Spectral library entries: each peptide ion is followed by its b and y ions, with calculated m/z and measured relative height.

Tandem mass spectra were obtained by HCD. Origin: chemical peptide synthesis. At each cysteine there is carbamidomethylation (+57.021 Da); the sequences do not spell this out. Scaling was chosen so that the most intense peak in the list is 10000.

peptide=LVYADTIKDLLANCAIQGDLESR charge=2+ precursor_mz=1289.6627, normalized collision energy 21
175.119	5312 "y1"
262.151	7104 "y2"
504.278	10000 "y4"
676.326	5176 "y6"
776.419	3552 "b7"
804.385	7524 "y7"
917.469	2344 "y8"
1009.023	8423 "y18 2+"
1019.541	5195 "b9"
1132.625	4160 "b10"
1148.536	2429 "y10"
1183.586	4541 "y21 2+"
1245.709	8022 "b11"
1262.579	7139 "y11"
1316.746	3870 "b12"
1333.616	9004 "y12"
1446.701	2622 "y13"
1559.785	3350 "y14"
1674.812	4255 "y15"
1774.941	2312 "b16"
1802.906	3325 "y16"

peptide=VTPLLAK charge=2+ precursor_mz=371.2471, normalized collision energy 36
147.113	6392 "y1"
201.123	4363 "b2"
218.150	10000 "y2"
271.189	2482 "y5 2+"
331.234	8838 "y3"
444.318	5020 "y4"
541.371	5127 "y5"
642.419	525 "y6"

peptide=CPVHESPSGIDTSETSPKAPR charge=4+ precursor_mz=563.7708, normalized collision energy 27
272.172	510 "y2"
284.682	441 "y5 2+"
312.134	756 "b5 2+"
343.209	300 "y3"
355.650	2153 "b6 2+"
357.159	203 "b3"
378.722	374 "y7 2+"
404.176	579 "b7 2+"
434.561	222 "y12 3+"
443.243	396 "y8 2+"
447.692	929 "b8 2+"
476.203	1331 "b9 2+"
486.759	1613 "y9 2+"
494.218	521 "b4"
514.930	5649 "y15 3+"
532.745	436 "b10 2+"
537.283	3213 "y10 2+"
543.941	687 "y16 3+"
568.357	889 "y5"
590.259	702 "b11 2+"
594.796	10000 "y11 2+"
623.261	464 "b5"
632.641	193 "y18 3+"
651.338	1323 "y12 2+"
655.389	385 "y6"
665.664	264 "y19 3+"
679.849	3333 "y13 2+"
698.015	495 "y20 3+"
710.293	2222 "b6"
723.365	2439 "y14 2+"
756.436	444 "y7"
771.892	2266 "y15 2+"
894.377	283 "b8"
951.399	1859 "b9"
1188.585	192 "y11"

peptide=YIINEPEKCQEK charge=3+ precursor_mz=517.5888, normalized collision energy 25
147.113	75 "y1"
276.155	36 "y2"
277.155	1127 "b2"
282.626	6 "y4 2+"
346.673	14 "y5 2+"
390.239	40 "b3"
404.214	14 "y3"
459.721	282 "y7 2+"
504.282	12 "b4"
524.242	117 "y8 2+"
564.245	79 "y4"
574.276	10 "b9 2+"
581.264	967 "y9 2+"
633.324	32 "b5"
637.806	10000 "y10 2+"
638.306	5923 "b10 2+"
692.340	38 "y5"
694.348	1666 "y11 2+"
821.382	16 "y6"
859.420	4 "b7"
918.435	266 "y7"
1047.478	37 "y8"
1147.545	3 "b9"
1161.521	25 "y9"

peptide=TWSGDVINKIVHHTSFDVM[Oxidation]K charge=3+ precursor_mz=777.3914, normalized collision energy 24
147.113	1021 "y1"
288.134	5762 "b2"
294.148	549 "y2"
375.166	566 "b3"
393.217	1814 "y3"
490.729	1119 "y8 2+"
559.258	972 "y9 2+"
675.862	594 "b12 2+"
744.391	1908 "b13 2+"
786.404	1140 "y13 2+"
794.915	589 "b14 2+"
842.946	745 "y14 2+"
843.392	847 "y7"
892.480	1205 "y15 2+"
969.479	1914 "b17 2+"
978.504	2491 "y17 2+"
980.451	823 "y8"
1001.505	451 "b9"
1019.013	948 "b18 2+"
1022.020	10000 "y18 2+"
1092.531	1030 "b19 2+"

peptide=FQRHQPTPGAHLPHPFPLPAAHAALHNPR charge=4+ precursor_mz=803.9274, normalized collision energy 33
175.119	2502 "y1"
262.140	533 "y4 2+"
272.172	2649 "y2"
349.180	687 "b5 2+"
386.215	1371 "y3"
389.720	565 "y7 2+"
432.235	1085 "b3"
448.230	2595 "b7 2+"
458.249	4014 "y8 2+"
493.768	994 "y9 2+"
523.274	3672 "y4"
535.611	770 "b14 3+"
560.786	1741 "b10 2+"
569.294	1893 "b4"
577.812	6792 "y11 2+"
615.001	923 "y17 3+"
616.985	1663 "b16 3+"
629.315	10000 "b11 2+"
636.358	2888 "y5"
682.881	5947 "y13 2+"
685.857	5864 "b12 2+"
687.031	1677 "b18 3+"
697.353	2135 "b5"
707.395	9126 "y6"
734.384	2798 "b13 2+"
756.415	1512 "y14 2+"
766.740	900 "b21 3+"
778.432	9688 "y7"
802.913	3931 "b14 2+"
812.426	1061 "b22 3+"
873.471	1025 "y16 2+"
895.453	1105 "b7"
915.491	3616 "y8"
921.997	4734 "y17 2+"
924.974	2661 "b16 2+"
986.528	1508 "y9"
1030.042	1740 "b18 2+"
1057.565	989 "y10"
1114.087	1676 "b20 2+"
1120.565	2664 "b10"
1149.606	3491 "b21 2+"
1154.618	5088 "y11"
1257.624	1351 "b11"
1364.755	2576 "y13"
1370.708	3235 "b12"
1608.876	1247 "y15"
1842.987	701 "y17"

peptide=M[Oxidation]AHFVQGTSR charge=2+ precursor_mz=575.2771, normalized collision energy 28
175.119	667 "y1"
219.080	522 "b2"
262.151	118 "y2"
356.139	2144 "b3"
363.199	175 "y3"
394.181	135 "b7 2+"
420.220	1022 "y4"
466.241	10000 "y8 2+"
501.759	605 "y9 2+"
503.207	958 "b4"
548.279	1801 "y5"
602.276	623 "b5"
647.347	3450 "y6"
730.334	361 "b6"
794.416	4617 "y7"
931.474	1613 "y8"
1002.512	229 "y9"

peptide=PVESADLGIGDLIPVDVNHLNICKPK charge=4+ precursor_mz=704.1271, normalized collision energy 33
147.113	166 "y1"
197.128	481 "b2"
244.166	1912 "y2"
326.171	528 "b3"
337.192	37 "y8 3+"
372.261	210 "y3"
413.203	166 "b4"
484.240	204 "b5"
505.284	48 "y8 2+"
511.945	1603 "y13 3+"
532.291	325 "y4"
549.640	71 "y14 3+"
562.306	167 "y9 2+"
599.267	1155 "b6"
611.840	281 "y10 2+"
645.375	137 "y5"
669.353	996 "y11 2+"
701.386	27 "y19 3+"
712.351	561 "b7"
718.888	574 "y12 2+"
759.418	970 "y6"
767.414	10000 "y13 2+"
769.373	2357 "b8"
823.956	973 "y14 2+"
872.502	286 "y7"
880.498	234 "y15 2+"
882.457	413 "b9"
938.011	168 "y16 2+"
939.478	119 "b10"
966.522	652 "y17 2+"
1009.561	256 "y8"
1054.505	1698 "b11"
1123.604	327 "y9"
1167.589	504 "b12"
1222.672	101 "y10"
1280.673	36 "b13"
1337.699	126 "y11"
1436.768	42 "y12"
1533.821	352 "y13"

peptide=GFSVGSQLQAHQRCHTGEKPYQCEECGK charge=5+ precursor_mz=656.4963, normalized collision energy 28
147.113	2206 "y1"
204.134	2103 "y2"
205.097	10000 "b2"
292.129	6177 "b3"
364.165	2100 "y3"
493.208	1272 "y4"
585.731	2825 "y9 2+"
598.953	1517 "b16 3+"
680.289	1421 "y16 3+"
768.662	2428 "y18 3+"
776.394	1863 "b8"
782.281	1965 "y6"
790.378	1320 "b21 3+"
792.341	4695 "y19 3+"
793.335	4932 "y13 2+"
835.027	6538 "y20 3+"
872.722	4072 "y21 3+"
886.408	933 "b23 3+"
897.926	2493 "b16 2+"
915.408	1622 "y22 3+"
926.437	1060 "b17 2+"
963.426	9282 "y24 3+"
1170.455	2949 "y9"

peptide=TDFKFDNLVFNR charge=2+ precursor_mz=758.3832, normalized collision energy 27
175.119	629 "y1"
217.082	1490 "b2"
289.162	781 "y2"
364.150	1232 "b3"
436.230	2683 "y3"
491.237	26 "b8 2+"
492.245	695 "b4"
512.764	45 "y8 2+"
535.299	1912 "y4"
576.812	3848 "y9 2+"
639.314	1387 "b5"
648.383	908 "y5"
650.346	10000 "y10 2+"
707.859	804 "y11 2+"
754.341	928 "b6"
762.426	2388 "y6"
868.384	219 "b7"
877.453	4109 "y7"
981.468	312 "b8"
1024.521	8447 "y8"
1080.536	430 "b9"
1152.616	1066 "y9"
1227.604	116 "b10"
1299.684	262 "y10"
1341.647	86 "b11"

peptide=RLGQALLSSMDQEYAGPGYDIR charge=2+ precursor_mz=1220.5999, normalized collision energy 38
175.119	2568 "y1"
270.192	365 "b2"
288.203	10000 "y2"
455.272	364 "b4"
720.367	366 "y6"
777.389	398 "y7"
1011.489	811 "y9"
1057.582	540 "b10"
1172.609	2808 "b11"
1268.591	1205 "y11"
1429.710	605 "b13"
1688.722	557 "y15"
1720.832	396 "b16"

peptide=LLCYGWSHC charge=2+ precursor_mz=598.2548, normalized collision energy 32
179.048	2908 "y1"
227.175	3748 "b2"
316.107	6748 "y2"
387.206	2488 "b3"
403.139	6025 "y3"
485.171	1183 "y7 2+"
589.219	1653 "y4"
646.240	9482 "y5"
809.304	8013 "y6"
969.334	10000 "y7"